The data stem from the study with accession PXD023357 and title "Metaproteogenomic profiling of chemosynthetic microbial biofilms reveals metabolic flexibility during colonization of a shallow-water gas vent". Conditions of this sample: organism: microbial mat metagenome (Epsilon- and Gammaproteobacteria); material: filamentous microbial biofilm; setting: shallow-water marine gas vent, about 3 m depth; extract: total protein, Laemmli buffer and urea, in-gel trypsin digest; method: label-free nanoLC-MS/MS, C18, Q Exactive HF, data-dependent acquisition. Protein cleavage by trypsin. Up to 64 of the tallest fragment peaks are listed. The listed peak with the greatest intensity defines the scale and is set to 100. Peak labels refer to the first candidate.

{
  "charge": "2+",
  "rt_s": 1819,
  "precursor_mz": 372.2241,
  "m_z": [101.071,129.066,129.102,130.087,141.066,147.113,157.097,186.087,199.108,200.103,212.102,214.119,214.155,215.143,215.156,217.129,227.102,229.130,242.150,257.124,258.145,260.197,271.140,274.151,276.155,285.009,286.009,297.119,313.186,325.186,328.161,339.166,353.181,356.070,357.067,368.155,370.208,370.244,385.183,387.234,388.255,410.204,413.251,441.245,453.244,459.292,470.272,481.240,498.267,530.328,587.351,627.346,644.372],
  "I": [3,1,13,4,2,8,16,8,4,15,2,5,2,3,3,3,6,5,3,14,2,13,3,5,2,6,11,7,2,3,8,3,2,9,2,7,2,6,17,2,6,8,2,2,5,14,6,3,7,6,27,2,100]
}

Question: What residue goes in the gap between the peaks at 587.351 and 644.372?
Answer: The gap is 57.021, which matches glycine (G), residue mass 57.021.

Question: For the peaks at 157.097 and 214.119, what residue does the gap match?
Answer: The distance between the peaks is 57.022, which fits the residue mass of glycine (G), 57.021.

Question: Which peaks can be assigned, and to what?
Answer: Imm-Q at 101.071; internal GA at 129.066; a2 at 129.102; y1-17 at 130.087; y1 at 147.113; b2 at 157.097; internal GGA at 186.087; internal AQ at 200.103; b3 at 214.119; internal QI-28 at 214.155; internal QI at 242.150; internal GGAA at 257.124; y2 at 260.197; internal AAQ at 271.140; internal AQI at 313.186; internal GAAQ at 328.161; y3-18 at 370.244; y3 at 388.255; y4 at 459.292; y5 at 530.328; y6 at 587.351; y7-17 at 627.346; y7 at 644.372

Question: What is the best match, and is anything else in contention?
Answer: VGGAAQIK - 99%

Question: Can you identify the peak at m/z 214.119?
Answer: The peak at m/z 214.119 comes from b3, that is, the first 3 residues (VGG), charge 1+.

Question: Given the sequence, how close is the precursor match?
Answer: -0.1 ppm, based on a calculated m/z of 372.2241.

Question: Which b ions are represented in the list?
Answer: b2 and b3.

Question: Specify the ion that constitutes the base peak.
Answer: m/z 644.372, ion y7, the last 7 residues (GGAAQIK), charge 1+.